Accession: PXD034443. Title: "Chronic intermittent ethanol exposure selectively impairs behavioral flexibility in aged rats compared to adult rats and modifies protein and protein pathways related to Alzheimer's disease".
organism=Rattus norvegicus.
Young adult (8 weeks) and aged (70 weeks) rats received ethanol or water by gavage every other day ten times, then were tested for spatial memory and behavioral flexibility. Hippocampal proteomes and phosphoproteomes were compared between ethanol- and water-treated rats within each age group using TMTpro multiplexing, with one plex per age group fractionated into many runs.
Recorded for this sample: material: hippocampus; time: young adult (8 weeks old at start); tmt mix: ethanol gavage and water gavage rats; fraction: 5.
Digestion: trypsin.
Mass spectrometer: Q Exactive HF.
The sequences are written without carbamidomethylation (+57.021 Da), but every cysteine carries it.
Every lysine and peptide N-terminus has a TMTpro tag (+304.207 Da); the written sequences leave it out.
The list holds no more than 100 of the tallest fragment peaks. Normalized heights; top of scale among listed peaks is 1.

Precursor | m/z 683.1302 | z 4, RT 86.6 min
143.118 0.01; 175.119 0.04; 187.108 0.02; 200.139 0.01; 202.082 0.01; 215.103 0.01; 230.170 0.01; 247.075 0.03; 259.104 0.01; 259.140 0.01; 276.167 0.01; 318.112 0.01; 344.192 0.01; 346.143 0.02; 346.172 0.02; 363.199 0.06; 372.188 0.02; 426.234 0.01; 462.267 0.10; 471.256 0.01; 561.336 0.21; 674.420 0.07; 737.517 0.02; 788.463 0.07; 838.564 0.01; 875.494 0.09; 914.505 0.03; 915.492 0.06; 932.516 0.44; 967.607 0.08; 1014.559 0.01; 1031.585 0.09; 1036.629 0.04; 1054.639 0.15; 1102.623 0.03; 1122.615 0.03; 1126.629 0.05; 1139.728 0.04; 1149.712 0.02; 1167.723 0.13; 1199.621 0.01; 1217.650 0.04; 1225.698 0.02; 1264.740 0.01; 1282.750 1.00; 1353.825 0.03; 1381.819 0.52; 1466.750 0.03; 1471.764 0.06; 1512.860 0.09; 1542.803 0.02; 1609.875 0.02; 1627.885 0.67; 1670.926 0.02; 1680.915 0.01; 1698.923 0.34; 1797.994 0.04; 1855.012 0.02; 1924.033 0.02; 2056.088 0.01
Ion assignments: b6 1282.750, b9 1627.885, b7 1381.819, y9 932.516, b10 1698.923, y5 561.336, b4 1054.639, b5 1167.723, y4 462.267, y8 875.494, b8 1512.860, y10 1031.585, b3 967.607, y6 674.420, y7 788.463, y3 363.199, y9-NH3 915.492, y12 1217.650, y1 175.119, b4-H2O 1036.629, a5 1139.728, b11 1797.994, int(MD) 247.075, a7 1353.825, y11 1102.623, y9-H2O 914.505, b5-H2O 1149.712, a10 1670.926, b1 737.517, int(DVM) 346.143, b12 1855.012, int(VS) 187.108, y3-NH3 346.172, b9-H2O 1609.875, int(GSNI) 372.188, b13-H2O 1924.033, b2 838.564, b6-H2O 1264.740, int(GSN) 259.104, int(SN) 202.082, y2 276.167, y10-NH3 1014.559, b14 2056.088, int(MDA) 318.112, b10-H2O 1680.915, y2-NH3 259.140, int(DV) 215.103
Possible sequences:
- KTESIDVMDAVGSNIVVSTR - 0.99
PTMs: only the fixed ones; Chemical formula: C104[13C]14H203N27[15N]4O39S; Calculated monoisotopic mass: 2728.4926 Da; Share of listed intensity explained: 94%; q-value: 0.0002; From protein: NADH-ubiquinone oxidoreductase 75 kDa subunit, mitochondrial (Ndufs1, Q66HF1); Residues: 247-266; Taxon: Rattus norvegicus; Precursor neutral mass: 2728.492 Da; Residues the ladder does not order: none